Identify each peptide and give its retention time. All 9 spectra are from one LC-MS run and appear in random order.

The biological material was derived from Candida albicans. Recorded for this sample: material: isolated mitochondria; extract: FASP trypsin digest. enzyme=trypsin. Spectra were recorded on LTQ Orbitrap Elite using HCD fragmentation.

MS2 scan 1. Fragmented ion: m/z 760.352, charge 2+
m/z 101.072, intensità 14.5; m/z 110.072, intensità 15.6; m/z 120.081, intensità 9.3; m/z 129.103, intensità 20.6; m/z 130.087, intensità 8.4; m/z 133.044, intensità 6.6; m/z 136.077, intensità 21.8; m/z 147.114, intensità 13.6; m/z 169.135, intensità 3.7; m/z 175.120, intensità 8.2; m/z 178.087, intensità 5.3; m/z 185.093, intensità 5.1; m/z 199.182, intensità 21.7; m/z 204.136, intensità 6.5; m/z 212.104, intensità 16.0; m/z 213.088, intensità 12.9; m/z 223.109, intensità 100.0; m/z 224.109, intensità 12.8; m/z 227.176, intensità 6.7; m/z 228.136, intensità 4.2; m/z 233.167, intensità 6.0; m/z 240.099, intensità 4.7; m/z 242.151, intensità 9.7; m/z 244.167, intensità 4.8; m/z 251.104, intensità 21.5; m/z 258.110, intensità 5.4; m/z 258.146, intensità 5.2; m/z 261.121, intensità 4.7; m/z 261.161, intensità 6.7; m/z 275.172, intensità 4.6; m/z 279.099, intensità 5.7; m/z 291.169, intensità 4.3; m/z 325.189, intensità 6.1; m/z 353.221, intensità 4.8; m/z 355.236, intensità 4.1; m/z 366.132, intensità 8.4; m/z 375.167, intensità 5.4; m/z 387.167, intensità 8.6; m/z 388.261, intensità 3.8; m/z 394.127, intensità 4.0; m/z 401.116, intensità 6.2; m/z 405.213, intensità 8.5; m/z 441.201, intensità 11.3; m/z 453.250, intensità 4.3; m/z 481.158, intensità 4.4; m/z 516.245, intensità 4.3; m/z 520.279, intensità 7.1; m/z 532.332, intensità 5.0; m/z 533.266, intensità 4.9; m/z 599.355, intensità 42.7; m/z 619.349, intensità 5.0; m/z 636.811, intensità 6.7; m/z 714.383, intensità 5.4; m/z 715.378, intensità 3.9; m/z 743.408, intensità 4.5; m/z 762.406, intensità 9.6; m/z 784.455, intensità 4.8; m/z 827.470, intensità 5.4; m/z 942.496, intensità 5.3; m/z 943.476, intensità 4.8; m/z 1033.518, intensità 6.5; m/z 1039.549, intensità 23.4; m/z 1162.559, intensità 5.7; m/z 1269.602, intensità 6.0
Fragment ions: 147.114 [y1]; 275.172 [y2]; 388.261 [y3]; 599.355 [y5]; 714.383 [y6]; 827.470 [y7]; 942.496 [y8]; 1039.549 [y9]; 520.279 [y9²⁺]; 1269.602 [y11]; 251.104 [b2]; 366.132 [b3]; 481.158 [b4]; 129.103 [y1-H2O]; 130.087 [y1-NH3]; 258.146 [y2-NH3]; 223.109 [a2]; 185.093 [internal DP-CO]; 212.104 [internal PN]; 213.088 [internal DP]; 228.136 [internal NL]; 242.151 [internal LQ]; 279.099 [internal YD]; 325.189 [internal PNL]; 394.127 [internal YDD]; 441.201 [internal DPDL]; 453.250 [internal PNLQ]; 101.072 [imm(Q)]; 136.077 [imm(Y)]
Putative peptide: SYDDPDLDPNLQK [0.99]
Probable co-eluting peptide: LIQEC[+57.0215]LNLQNSGK, charge 2, m/z 758.90; its peaks: 204.136 [y2]; 227.176 [b2]; 291.169 [y3]; 355.236 [b3]; 405.213 [y4]; 1033.518 [y9]; 1162.559 [y10]
RT (min): 64.2

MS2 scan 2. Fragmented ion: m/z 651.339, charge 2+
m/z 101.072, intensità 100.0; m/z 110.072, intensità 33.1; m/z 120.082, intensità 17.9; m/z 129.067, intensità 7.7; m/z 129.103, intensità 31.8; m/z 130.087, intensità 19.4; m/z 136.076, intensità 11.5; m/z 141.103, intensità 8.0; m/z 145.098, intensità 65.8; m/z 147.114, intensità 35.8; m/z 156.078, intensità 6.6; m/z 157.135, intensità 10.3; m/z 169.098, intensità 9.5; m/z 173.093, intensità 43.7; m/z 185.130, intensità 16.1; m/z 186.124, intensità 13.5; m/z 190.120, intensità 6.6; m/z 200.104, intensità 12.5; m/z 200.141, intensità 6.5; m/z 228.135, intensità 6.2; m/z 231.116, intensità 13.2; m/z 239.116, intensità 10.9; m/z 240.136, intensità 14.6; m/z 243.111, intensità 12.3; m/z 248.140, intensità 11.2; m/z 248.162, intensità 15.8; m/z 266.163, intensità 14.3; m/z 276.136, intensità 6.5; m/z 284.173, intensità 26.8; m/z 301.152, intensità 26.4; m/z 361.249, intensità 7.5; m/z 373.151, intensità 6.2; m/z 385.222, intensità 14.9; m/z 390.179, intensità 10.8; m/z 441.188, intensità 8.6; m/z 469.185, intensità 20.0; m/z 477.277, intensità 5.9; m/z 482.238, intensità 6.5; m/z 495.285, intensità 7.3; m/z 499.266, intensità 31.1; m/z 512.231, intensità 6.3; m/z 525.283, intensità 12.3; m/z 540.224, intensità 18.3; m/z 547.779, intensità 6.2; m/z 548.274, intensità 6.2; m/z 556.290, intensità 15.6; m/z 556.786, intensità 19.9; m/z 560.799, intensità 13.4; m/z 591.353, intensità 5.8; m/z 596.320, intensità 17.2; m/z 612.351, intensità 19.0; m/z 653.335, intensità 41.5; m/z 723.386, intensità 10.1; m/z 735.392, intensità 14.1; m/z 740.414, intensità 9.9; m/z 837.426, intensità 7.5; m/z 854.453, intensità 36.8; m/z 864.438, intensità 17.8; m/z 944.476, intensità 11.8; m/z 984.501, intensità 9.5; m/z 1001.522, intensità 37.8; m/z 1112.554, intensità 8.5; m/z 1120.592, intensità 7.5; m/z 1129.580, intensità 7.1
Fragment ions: 147.114 [y1]; 284.173 [y2]; 385.222 [y3]; 499.266 [y4]; 612.351 [y5]; 740.414 [y6]; 854.453 [y7]; 1001.522 [y8]; 1129.580 [y9]; 173.093 [b2]; 301.152 [b3]; 129.103 [y1-H2O]; 130.087 [y1-NH3]; 266.163 [y2-H2O]; 482.238 [y4-NH3]; 723.386 [y6-NH3]; 837.426 [y7-NH3]; 984.501 [y8-NH3]; 1112.554 [y9-NH3]; 556.290 [y9-H2O²⁺]; 556.786 [y9-NH3²⁺]; 145.098 [a2]; 200.104 [internal AQ]; 200.141 [internal IN-CO]; 228.135 [internal IN]; 239.116 [internal TH]; 243.111 [internal NQ]; 248.140 [internal QF-CO]; 276.136 [internal QF]; 390.179 [internal QFN]; 101.072 [imm(Q)]; 110.072 [imm(H)]; 120.082 [imm(F)]
Putative peptide: TAQFNQINTHK [0.99]
RT (min): 29.1

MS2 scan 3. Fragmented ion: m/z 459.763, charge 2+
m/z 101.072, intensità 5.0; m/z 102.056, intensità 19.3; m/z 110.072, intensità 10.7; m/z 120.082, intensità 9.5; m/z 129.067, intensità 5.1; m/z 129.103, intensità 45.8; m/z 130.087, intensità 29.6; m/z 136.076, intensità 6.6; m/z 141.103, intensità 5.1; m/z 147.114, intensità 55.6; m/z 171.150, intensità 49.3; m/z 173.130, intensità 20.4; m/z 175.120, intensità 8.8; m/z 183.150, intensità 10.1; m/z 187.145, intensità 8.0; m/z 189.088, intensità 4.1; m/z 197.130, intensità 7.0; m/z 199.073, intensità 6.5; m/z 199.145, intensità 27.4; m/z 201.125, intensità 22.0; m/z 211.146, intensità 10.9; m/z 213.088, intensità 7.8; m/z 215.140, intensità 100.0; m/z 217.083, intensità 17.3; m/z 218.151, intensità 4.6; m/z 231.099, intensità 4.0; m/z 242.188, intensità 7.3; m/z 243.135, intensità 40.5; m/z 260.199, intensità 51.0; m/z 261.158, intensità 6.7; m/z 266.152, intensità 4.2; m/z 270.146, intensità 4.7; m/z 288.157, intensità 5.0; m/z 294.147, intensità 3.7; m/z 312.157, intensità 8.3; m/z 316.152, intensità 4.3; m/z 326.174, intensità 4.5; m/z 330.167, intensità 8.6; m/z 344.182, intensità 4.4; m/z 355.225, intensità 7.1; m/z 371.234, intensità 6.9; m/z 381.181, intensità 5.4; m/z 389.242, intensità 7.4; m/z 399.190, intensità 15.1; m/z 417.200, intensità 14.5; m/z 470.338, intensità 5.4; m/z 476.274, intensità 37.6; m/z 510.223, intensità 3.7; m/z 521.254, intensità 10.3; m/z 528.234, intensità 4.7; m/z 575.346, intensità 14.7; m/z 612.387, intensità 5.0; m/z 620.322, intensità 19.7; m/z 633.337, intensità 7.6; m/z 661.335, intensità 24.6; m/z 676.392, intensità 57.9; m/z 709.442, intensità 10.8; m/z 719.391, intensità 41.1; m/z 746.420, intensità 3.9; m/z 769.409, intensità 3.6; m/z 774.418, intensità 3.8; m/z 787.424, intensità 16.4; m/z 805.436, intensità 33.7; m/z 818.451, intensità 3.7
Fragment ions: 147.114 [y1]; 260.199 [y2]; 389.242 [y3]; 476.274 [y4]; 575.346 [y5]; 676.392 [y6]; 805.436 [y7]; 243.135 [b2]; 344.182 [b3]; 129.103 [y1-H2O]; 130.087 [y1-NH3]; 242.188 [y2-H2O]; 371.234 [y3-H2O]; 787.424 [y7-H2O]; 326.174 [b3-H2O]; 215.140 [a2]; 173.130 [internal TV-CO]; 189.088 [internal SE-CO]; 199.073 [internal SE-H2O]; 201.125 [internal TV]; 213.088 [internal ET-H2O]; 217.083 [internal SE]; 231.099 [internal ET]; 270.146 [internal TVS-H2O]; 288.157 [internal TVS]; 312.157 [internal ETV-H2O]; 316.152 [internal VSE]; 330.167 [internal ETV]; 417.200 [internal ETVS]; 102.056 [imm(E)]
Putative peptide: IETVSELK [0.99]
RT (min): 42.5

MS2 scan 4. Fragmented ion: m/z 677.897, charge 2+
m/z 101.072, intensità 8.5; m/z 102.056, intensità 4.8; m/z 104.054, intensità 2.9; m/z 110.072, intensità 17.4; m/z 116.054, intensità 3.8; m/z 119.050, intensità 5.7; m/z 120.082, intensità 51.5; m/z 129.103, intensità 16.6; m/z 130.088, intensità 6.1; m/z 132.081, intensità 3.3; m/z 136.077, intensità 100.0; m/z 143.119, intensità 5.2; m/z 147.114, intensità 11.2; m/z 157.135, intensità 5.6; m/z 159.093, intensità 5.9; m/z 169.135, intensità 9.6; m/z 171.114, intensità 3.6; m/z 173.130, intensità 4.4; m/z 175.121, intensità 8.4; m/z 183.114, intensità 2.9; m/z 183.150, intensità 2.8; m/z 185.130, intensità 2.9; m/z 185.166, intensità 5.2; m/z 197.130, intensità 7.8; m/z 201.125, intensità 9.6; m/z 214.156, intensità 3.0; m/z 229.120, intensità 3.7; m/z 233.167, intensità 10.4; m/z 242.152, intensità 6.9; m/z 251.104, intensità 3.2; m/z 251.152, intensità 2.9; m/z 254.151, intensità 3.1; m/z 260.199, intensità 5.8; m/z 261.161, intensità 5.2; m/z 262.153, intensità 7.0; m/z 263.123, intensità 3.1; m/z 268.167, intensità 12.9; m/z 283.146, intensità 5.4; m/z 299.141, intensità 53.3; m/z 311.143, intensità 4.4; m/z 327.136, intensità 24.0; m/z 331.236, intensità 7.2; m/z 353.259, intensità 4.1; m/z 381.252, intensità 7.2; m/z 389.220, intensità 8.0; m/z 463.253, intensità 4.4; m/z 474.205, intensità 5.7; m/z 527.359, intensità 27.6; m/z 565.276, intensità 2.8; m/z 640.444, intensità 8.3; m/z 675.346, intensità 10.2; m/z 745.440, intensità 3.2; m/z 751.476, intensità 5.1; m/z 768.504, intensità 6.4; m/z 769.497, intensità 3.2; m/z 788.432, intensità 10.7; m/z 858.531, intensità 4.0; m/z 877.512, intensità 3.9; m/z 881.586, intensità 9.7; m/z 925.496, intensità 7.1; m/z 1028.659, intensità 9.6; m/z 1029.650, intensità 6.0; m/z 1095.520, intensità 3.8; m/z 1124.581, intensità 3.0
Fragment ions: 147.114 [y1]; 260.199 [y2]; 331.236 [y3]; 527.359 [y5]; 640.444 [y6]; 768.504 [y7]; 881.586 [y8]; 1028.659 [y9]; 327.136 [b2]; 474.205 [b3]; 925.496 [b7]; 129.103 [y1-H2O]; 130.088 [y1-NH3]; 751.476 [y7-NH3]; 299.141 [a2]; 143.119 [internal VA-CO]; 157.135 [internal AL-CO]; 169.135 [internal PV-CO]; 171.114 [internal VA]; 185.130 [internal AL]; 197.130 [internal PV]; 214.156 [internal LQ-CO]; 233.167 [internal FL-CO]; 242.152 [internal LQ]; 261.161 [internal FL]; 268.167 [internal PVA]; 283.146 [internal YF-CO]; 311.143 [internal YF]; 381.252 [internal LPVA]; 389.220 [internal FLQ]; 101.072 [imm(Q)]; 120.082 [imm(F)]; 136.077 [imm(Y)]
Putative peptide: YYFLQLPVALK [0.99]
RT (min): 143.7

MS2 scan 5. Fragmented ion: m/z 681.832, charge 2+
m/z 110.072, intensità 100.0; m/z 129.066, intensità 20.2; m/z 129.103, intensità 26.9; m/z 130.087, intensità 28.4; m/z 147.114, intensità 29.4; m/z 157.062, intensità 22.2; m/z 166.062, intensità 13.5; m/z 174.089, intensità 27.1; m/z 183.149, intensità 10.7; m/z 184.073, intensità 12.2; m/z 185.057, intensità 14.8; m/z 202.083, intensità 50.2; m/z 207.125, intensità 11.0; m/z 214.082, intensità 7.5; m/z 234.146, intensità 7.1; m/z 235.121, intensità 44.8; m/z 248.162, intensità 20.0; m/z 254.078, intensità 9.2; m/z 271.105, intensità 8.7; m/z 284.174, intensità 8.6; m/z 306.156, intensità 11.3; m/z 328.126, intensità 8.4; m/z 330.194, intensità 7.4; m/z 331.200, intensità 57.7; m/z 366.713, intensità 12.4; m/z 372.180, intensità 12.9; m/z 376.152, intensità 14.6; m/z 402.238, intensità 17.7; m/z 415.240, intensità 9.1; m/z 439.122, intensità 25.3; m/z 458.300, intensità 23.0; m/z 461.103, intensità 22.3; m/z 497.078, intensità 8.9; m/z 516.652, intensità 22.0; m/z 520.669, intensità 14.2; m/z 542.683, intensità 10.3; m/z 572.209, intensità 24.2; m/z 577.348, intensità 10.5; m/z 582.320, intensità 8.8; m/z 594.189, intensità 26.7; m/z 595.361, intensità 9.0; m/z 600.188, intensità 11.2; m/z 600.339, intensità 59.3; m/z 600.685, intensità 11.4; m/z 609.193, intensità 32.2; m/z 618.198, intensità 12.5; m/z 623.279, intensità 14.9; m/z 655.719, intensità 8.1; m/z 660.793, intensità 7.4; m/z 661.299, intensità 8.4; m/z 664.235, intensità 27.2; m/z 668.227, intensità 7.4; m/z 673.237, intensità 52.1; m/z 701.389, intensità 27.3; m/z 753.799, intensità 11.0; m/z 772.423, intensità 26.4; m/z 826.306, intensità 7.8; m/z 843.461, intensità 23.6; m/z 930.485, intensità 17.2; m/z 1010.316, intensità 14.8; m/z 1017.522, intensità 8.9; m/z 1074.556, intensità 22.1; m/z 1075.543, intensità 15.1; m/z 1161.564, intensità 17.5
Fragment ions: 147.114 [y1]; 234.146 [y2]; 331.200 [y3]; 402.238 [y4]; 600.339 [y6]; 701.389 [y7]; 772.423 [y8]; 843.461 [y9]; 930.485 [y10]; 1017.522 [y11]; 1074.556 [y12]; 202.083 [b2]; 129.103 [y1-H2O]; 130.087 [y1-NH3]; 184.073 [b2-H2O]; 185.057 [b2-NH3]; 271.105 [b3-H2O]; 328.126 [b4-H2O]; 174.089 [a2]
Putative peptide: NSSGSSAATPTAPSK [0.99]
RT (min): 21.4

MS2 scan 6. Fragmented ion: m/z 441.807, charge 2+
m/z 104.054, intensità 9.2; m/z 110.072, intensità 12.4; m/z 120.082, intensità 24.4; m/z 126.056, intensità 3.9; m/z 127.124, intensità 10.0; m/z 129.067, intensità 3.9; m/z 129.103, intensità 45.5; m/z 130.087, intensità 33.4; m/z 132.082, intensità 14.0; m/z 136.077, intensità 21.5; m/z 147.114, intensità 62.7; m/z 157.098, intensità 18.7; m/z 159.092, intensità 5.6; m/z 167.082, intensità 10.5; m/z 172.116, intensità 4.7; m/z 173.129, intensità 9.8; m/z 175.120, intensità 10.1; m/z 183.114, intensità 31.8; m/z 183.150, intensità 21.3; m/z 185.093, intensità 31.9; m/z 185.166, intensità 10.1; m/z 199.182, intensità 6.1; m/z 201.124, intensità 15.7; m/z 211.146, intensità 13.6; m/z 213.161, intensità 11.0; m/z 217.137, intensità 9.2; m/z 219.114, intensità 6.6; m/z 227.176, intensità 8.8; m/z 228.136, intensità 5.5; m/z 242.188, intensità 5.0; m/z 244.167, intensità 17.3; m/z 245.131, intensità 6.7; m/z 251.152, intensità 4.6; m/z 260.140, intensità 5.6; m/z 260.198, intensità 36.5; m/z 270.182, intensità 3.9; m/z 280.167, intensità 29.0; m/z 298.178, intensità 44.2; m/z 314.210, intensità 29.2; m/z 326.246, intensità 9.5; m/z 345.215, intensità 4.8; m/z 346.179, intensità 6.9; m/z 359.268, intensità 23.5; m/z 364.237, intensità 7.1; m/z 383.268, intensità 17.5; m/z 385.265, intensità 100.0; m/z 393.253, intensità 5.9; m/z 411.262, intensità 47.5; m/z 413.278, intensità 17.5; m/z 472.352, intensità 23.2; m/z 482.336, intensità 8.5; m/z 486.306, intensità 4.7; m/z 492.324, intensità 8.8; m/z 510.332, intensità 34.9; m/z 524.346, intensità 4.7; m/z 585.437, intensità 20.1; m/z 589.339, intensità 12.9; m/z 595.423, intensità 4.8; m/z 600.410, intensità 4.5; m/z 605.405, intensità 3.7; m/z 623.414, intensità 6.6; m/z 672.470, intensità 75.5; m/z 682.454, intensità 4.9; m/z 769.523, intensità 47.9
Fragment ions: 147.114 [y1]; 260.198 [y2]; 359.268 [y3]; 472.352 [y4]; 585.437 [y5]; 672.470 [y6]; 769.523 [y7]; 385.265 [y7²⁺]; 211.146 [b2]; 298.178 [b3]; 411.262 [b4]; 524.346 [b5]; 623.414 [b6]; 129.103 [y1-H2O]; 130.087 [y1-NH3]; 242.188 [y2-H2O]; 280.167 [b3-H2O]; 393.253 [b4-H2O]; 605.405 [b6-H2O]; 183.150 [a2]; 270.182 [a3]; 383.268 [a4]; 595.423 [a6]; 157.098 [internal PS-CO]; 167.082 [internal PS-H2O]; 173.129 [internal SI-CO]; 183.114 [internal SI-H2O]; 185.093 [internal PS]; 185.166 [internal IV-CO]; 199.182 [internal II-CO]; 201.124 [internal SI]; 213.161 [internal IV]; 227.176 [internal II]; 314.210 [internal SII]; 326.246 [internal IIV]; 413.278 [internal SIIV]; 510.332 [internal PSIIV]
Putative peptide: IPSIIVLK [0.99]
RT (min): 92.4

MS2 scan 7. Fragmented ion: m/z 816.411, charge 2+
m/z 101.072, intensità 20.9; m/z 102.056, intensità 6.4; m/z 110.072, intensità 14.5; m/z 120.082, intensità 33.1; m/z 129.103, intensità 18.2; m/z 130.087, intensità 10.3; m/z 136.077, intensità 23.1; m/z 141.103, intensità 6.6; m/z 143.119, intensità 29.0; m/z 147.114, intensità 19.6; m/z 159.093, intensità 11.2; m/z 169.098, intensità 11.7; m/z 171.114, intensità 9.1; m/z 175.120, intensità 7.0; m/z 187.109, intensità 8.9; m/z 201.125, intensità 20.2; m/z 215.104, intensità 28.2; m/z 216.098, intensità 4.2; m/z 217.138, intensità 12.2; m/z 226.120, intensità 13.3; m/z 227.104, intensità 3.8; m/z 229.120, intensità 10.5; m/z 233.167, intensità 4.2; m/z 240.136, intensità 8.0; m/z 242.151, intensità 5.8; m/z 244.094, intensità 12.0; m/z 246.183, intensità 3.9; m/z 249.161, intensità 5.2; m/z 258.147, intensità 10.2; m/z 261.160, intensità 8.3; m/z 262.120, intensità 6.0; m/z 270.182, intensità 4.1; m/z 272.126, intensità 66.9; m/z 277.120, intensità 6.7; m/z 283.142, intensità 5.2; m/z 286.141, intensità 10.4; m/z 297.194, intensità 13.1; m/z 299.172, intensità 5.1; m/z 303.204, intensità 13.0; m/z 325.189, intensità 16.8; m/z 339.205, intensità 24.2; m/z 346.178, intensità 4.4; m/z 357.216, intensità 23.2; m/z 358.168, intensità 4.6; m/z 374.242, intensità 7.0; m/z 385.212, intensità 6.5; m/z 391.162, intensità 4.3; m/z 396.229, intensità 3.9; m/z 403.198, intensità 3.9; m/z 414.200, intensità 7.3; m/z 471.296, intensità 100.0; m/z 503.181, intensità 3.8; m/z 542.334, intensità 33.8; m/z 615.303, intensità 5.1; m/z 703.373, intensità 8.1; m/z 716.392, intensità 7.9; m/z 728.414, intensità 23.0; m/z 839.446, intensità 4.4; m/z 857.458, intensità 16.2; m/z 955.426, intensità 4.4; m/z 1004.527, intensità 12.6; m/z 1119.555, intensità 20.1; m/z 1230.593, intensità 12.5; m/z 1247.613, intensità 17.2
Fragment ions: 147.114 [y1]; 246.183 [y2]; 303.204 [y3]; 374.242 [y4]; 471.296 [y5]; 542.334 [y6]; 728.414 [y7]; 857.458 [y8]; 1004.527 [y9]; 1119.555 [y10]; 1247.613 [y11]; 215.104 [b2]; 272.126 [b3]; 385.212 [b4]; 129.103 [y1-H2O]; 130.087 [y1-NH3]; 357.216 [y4-NH3]; 839.446 [y8-H2O]; 1230.593 [y11-NH3]; 615.303 [y11-H2O²⁺]; 187.109 [a2]; 141.103 [internal AP-CO]; 143.119 [internal GI-CO]; 169.098 [internal AP]; 171.114 [internal GI]; 216.098 [internal QD-CO]; 226.120 [internal PAG]; 240.136 [internal APA]; 242.151 [internal IQ]; 244.094 [internal QD]; 277.120 [internal FE]; 286.141 [internal DGI]; 299.172 [internal GIQ]; 325.189 [internal PAGV]; 391.162 [internal QDF]; 414.200 [internal DGIQ]; 101.072 [imm(Q)]; 102.056 [imm(E)]; 120.082 [imm(F)]; 159.093 [imm(W)]
Putative peptide: VDGIQDFEWAPAGVK [0.99]
RT (min): 114.3

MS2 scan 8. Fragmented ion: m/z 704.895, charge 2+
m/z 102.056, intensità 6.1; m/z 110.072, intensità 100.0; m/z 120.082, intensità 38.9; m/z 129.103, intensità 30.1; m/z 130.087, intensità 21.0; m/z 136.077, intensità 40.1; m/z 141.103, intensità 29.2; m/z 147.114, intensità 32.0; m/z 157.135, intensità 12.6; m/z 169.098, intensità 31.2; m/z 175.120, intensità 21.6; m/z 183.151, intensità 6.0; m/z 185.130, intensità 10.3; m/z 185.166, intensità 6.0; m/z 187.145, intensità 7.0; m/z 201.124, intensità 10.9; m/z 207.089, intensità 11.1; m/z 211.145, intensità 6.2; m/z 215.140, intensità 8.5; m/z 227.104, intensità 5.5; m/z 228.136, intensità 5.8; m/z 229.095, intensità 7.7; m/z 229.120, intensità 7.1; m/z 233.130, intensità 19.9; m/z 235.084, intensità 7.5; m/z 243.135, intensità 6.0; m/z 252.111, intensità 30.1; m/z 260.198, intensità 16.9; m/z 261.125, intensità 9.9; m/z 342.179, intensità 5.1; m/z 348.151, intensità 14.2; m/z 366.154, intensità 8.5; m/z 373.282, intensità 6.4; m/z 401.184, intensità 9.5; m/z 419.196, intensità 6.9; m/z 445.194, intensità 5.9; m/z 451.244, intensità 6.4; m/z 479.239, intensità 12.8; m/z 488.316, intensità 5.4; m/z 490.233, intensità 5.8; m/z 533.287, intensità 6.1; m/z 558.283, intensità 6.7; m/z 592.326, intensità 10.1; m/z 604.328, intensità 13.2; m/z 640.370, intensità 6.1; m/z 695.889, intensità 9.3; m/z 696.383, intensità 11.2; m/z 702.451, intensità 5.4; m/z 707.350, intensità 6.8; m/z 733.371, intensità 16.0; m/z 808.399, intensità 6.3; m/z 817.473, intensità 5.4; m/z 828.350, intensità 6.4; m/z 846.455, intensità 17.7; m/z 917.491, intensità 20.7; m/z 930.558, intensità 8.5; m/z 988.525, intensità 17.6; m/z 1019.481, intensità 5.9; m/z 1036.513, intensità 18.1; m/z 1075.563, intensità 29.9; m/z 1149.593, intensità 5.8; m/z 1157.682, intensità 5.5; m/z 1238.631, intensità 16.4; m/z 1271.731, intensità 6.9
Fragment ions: 147.114 [y1]; 260.198 [y2]; 373.282 [y3]; 488.316 [y4]; 702.451 [y6]; 817.473 [y7]; 930.558 [y8]; 1157.682 [y10]; 1271.731 [y11]; 252.111 [b2]; 366.154 [b3]; 479.239 [b4]; 592.326 [b5]; 707.350 [b6]; 808.399 [b7]; 1036.513 [b9]; 1149.593 [b10]; 129.103 [y1-H2O]; 130.087 [y1-NH3]; 235.084 [b2-NH3]; 1019.481 [b9-NH3]; 451.244 [a4]; 695.889 [p-H2O²⁺]; 696.383 [p-NH3²⁺]; 342.179 [internal NNI]; 445.194 [internal DTLD]; 110.072 [imm(H)]
Putative peptide: HNNIIDTLDLLK [0.99]
RT (min): 117.3

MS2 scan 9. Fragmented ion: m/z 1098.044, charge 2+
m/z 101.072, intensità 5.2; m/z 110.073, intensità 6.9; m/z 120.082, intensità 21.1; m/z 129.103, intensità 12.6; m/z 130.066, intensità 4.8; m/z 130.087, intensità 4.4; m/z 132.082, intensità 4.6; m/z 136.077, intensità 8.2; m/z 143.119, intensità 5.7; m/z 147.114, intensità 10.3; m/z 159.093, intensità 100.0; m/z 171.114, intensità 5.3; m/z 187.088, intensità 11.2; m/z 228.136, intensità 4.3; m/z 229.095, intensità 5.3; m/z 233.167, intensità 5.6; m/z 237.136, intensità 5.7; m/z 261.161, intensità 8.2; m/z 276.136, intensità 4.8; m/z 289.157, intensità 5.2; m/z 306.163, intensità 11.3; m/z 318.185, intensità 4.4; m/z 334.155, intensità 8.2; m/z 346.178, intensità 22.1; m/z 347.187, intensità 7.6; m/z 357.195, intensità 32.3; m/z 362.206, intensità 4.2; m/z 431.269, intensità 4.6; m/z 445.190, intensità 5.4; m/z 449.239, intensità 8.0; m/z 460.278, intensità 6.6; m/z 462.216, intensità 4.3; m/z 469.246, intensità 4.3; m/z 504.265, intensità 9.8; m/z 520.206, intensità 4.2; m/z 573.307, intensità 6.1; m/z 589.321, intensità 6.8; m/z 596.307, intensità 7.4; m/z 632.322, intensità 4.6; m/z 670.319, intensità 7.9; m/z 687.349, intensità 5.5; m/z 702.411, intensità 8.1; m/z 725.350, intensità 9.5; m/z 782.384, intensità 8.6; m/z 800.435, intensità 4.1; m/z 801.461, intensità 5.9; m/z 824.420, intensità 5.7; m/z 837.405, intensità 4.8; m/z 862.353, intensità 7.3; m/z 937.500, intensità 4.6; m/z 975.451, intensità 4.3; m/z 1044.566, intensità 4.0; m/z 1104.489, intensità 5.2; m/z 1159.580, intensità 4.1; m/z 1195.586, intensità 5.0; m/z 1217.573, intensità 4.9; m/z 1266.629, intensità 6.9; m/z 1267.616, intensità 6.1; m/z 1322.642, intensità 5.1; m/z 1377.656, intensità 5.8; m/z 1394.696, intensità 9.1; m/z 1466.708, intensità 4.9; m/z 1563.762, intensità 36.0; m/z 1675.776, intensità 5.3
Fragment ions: 147.114 [y1]; 347.187 [y3]; 460.278 [y4]; 589.321 [y5]; 702.411 [y6]; 801.461 [y7]; 1044.566 [y9]; 1159.580 [y10]; 1322.642 [y11]; 1466.708 [y13]; 1563.762 [y14]; 782.384 [y14²⁺]; 171.114 [b2]; 357.195 [b3]; 504.265 [b4]; 632.322 [b5]; 129.103 [y1-H2O]; 130.087 [y1-NH3]; 725.350 [y13-NH3²⁺]; 837.405 [y15-H2O²⁺]; 143.119 [a2]; 276.136 [internal FQ]; 306.163 [internal WF-CO]; 334.155 [internal WF]; 462.216 [internal WFQ]; 520.206 [internal PGSYD]; 101.072 [imm(Q)]; 120.082 [imm(F)]; 136.077 [imm(Y)]; 159.093 [imm(W)]
Putative peptide: GLWFQPGSYDNEVLELAEK [0.99]
RT (min): 150.8